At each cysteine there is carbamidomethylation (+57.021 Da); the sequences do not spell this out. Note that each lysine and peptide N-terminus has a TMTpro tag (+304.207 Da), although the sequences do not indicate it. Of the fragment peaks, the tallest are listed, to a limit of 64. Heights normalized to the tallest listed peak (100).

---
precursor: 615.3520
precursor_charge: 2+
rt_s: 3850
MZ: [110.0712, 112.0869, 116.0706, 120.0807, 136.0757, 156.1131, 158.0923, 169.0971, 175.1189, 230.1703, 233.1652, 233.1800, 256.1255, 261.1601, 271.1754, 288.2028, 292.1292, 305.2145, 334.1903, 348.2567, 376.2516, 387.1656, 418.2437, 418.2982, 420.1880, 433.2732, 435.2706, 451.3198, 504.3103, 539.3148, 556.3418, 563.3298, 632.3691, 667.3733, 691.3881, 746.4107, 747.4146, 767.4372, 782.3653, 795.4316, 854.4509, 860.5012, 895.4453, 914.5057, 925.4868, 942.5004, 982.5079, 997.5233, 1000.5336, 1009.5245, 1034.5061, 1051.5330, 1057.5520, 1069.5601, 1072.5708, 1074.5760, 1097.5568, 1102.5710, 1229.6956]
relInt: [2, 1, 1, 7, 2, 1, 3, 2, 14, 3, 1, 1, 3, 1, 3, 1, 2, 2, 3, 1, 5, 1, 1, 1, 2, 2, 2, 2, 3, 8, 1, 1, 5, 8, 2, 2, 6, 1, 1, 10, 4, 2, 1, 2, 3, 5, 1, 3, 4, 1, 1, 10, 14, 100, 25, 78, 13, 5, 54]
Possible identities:
1. AYQQFLR - high
Modifications: only the fixed ones
Monoisotopic mass: 1228.6889 Da
Mass error: +0.4 ppm
Bond coverage: 6 of 6
Protein match: Spectrin beta chain (Sptbn1, A6JQC5)
Organism: Rattus norvegicus
Neutral mass: 1228.689 Da
Order not fixed by the main ion series: none
Assigned peaks: 1229.6956 = precursor, 175.1189 = y(1), 795.4316 = b(4), 667.3733 = b(3), 539.3148 = b(2), 120.0807 = immonium F, 942.5004 = b(5), 376.2516 = b(1), 854.4509 = y(6), 158.0923 = y(1)-NH3, 271.1754 = y(2)-NH3, 305.2145 = tag ion, 136.0757 = immonium Y, 914.5057 = a(5), 435.2706 = y(3), 691.3881 = y(5), 418.2437 = y(3)-NH3, 767.4372 = a(4), 288.2028 = y(2), 563.3298 = y(4), 112.0869 = immonium R-NH3, 348.2567 = a(1)

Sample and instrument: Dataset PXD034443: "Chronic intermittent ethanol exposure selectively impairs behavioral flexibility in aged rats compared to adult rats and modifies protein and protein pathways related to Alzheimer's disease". Organism: Rattus norvegicus. Sample details: material: hippocampus; time: young adult (8 weeks old at start); tmt mix: ethanol gavage and water gavage rats; fraction: 9. Enzymatic digestion was performed using trypsin. Instrument used: Q Exactive HF.